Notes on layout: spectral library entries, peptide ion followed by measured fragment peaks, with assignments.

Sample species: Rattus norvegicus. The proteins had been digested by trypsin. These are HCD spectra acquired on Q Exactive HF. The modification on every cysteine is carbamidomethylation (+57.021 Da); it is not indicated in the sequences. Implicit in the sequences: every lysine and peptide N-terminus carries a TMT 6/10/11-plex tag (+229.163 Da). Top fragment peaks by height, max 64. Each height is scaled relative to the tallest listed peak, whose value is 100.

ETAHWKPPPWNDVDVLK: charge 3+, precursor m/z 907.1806
* 606.352=100 b6++
* 754.921=56 y11++
* 1211.698=42 b6
* 758.871=38
* 230.171=38 whole tag
* 376.276=31 y1
* 1508.836=30 y11
* 706.396=26 y10++
* 654.879=26 b7++
* 588.430=22 y3
* 668.358=19 b4
* 854.440=16 b5
* 802.530=15 y5
* 1281.704=15
* 901.509=14 p-NH3+++
* 703.463=14 y4
* 1411.780=14 y10
* 959.508=13 b12++
* 489.361=13 y2
* 1314.738=12 y9
* 531.299=11 b3
* 592.357=11
* 1053.535=11
* 933.553=11 y12++
* 1066.556=10 b14++
* 359.213=9 b1
* 100.832=9
* 898.480=8
* 605.854=8
* 871.470=8
* 248.181=8
* 120.081=8
* 1031.595=7 y7
* 100.869=7
* 746.409=7 y11-NH3++
* 100.795=7
* 844.469=7
* 628.394=7
* 1232.591=7
* 917.557=7 y6
* 826.446=7 a5
* 508.741=6
* 110.072=6 immonium H
* 340.160=6
* 1183.702=6 a6
* 212.103=6
* 136.076=6
* 175.119=6
* 1026.591=6 y13++
* 482.228=6
* 1067.575=5
* 1009.535=5
* 921.412=5
* 666.338=5
* 698.319=5
* 901.191=5
* 460.263=5 b2
* 872.463=5
* 853.477=4
* 658.374=4
* 862.399=4
* 899.456=4
* 1281.222=4
* 331.178=4
P(correct): 99%